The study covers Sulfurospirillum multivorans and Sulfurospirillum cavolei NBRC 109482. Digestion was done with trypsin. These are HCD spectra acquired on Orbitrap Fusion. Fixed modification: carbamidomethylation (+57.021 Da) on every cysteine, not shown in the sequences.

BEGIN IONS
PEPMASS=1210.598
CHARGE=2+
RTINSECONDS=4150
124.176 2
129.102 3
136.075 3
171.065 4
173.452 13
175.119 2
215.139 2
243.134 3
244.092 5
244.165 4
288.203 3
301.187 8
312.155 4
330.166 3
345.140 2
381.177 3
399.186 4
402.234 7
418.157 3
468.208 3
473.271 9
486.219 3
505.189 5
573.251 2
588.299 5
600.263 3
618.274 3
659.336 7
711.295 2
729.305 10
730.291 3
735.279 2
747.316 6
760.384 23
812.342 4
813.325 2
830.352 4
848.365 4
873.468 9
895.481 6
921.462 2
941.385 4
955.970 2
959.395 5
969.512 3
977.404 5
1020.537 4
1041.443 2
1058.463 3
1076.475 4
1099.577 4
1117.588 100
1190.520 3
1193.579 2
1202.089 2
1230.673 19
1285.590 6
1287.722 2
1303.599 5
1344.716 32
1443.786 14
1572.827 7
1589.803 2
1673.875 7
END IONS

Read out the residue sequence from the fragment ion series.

From precursor m/z 1210.598 and charge 2+, the neutral mass comes to 2419.181 Da.

With water plus a proton (19.018) as the starting point, the y ladder from the C-terminus reads:
y2 244.165: +225.147 = maybe K + P; order not shown
y3 301.187: +57.022 = G
y4 402.234: +101.047 = T
y5 473.271: +71.037 = A
y6 588.299: +115.028 = D
y7 659.336: +71.037 = A
y8 760.384: +101.048 = T
y9 873.468: +113.084 = L/I
y10 1020.537: +147.069 = F
y11 1117.588: +97.051 = P
y12 1230.673: +113.085 = L/I
y13 1344.716: +114.043 = N
y14 1443.786: +99.070 = V
y15 1572.827: +129.041 = E
y16 1673.875: +101.048 = T
Last y ion to whole peptide (MH+): 746.31 = a stretch of undetermined residues

b series, read from the N-terminus, beginning at a proton (1.007):
b2 243.134: +242.127 = maybe E + L/I, or K + N; order not shown
b3 330.166: +87.032 = S
b? 618.274: +288.108 = maybe C(+57.02) + K, or C(+57.02) + Q; order not shown
b? 747.316: +129.042 = E
b? 848.365: +101.049 = T
b? 977.404: +129.039 = E
b? 1076.475: +99.071 = V
b? 1190.520: +114.045 = N
b? 1303.599: +113.079 = L/I

Combined: [gap 242.127]S[gap 288.108]ETEVNLPFLTADATG[gap 225.147]. These steps give only the mass of each gap. I and L are not distinguished.

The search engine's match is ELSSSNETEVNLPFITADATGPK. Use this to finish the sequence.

242.127 = EL (calculated 242.127)
288.108 = SSN (calculated 288.107)
225.147 = PK (calculated 225.148)
Whole peptide: calculated 2419.175 Da, measured 2419.181.

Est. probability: 99%
Assigned peaks:
129.102  y1-18
215.139  a2
243.134  b2
244.092  int NE
244.165  y2
301.187  y3
312.155  b3-18
330.166  b3
345.140  int NET
399.186  b4-18
402.234  y4
418.157  int SSNE
473.271  y5
486.219  b5-18
588.299  y6
600.263  b6-18
618.274  b6
659.336  y7
729.305  b7-18
730.291  b7-17
747.316  b7
760.384  y8
830.352  b8-18
848.365  b8
873.468  y9
959.395  b9-18
977.404  b9
1020.537  y10
1058.463  b10-18
1076.475  b10
1099.577  y11-18
1117.588  y11
1190.520  b11
1202.089  p-17^2
1230.673  y12
1285.590  b12-18
1303.599  b12
1344.716  y13
1443.786  y14
1572.827  y15
1673.875  y16